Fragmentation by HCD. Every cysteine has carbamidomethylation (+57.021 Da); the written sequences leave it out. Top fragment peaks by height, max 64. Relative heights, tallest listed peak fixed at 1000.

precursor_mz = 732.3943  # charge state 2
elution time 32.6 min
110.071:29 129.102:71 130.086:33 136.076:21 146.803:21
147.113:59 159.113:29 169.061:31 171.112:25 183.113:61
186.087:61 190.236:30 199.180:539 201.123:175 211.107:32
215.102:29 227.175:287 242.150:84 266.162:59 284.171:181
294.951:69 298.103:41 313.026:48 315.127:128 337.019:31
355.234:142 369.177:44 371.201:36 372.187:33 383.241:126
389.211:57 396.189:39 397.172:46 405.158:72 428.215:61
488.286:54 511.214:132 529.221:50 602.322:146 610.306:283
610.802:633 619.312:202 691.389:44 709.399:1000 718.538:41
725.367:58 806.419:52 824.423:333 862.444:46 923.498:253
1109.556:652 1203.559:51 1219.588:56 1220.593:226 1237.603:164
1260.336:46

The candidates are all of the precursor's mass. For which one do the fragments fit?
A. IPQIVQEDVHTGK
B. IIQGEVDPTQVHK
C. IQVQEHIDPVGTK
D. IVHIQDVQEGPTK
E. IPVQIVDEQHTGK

Candidate B: IIQGEVDPTQVHK. Totals of matched b and y ions: 2 for A, 11 for B, 2 for C, 1 for D and 1 for E.

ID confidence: very strong
Peaks accounted for: 110.071 H immonium; 129.102 y1-H2O; 130.086 y1-NH3; 147.113 y1; 186.087 QG internal; 199.180 a2; 215.102 VD internal; 227.175 b2; 242.150 IQ internal; 266.162 y2-H2O; 284.171 y2; 315.127 QGE internal; 355.234 b3; 383.241 y3; 428.215 IQGE internal; 610.306 y11-H2O^2+; 610.802 y11-NH3^2+; 619.312 y11^2+; 691.389 y6-H2O; 709.399 y6; 806.419 y7-H2O; 824.423 y7; 923.498 y8; 1109.556 y10; 1219.588 y11-H2O; 1220.593 y11-NH3; 1237.603 y11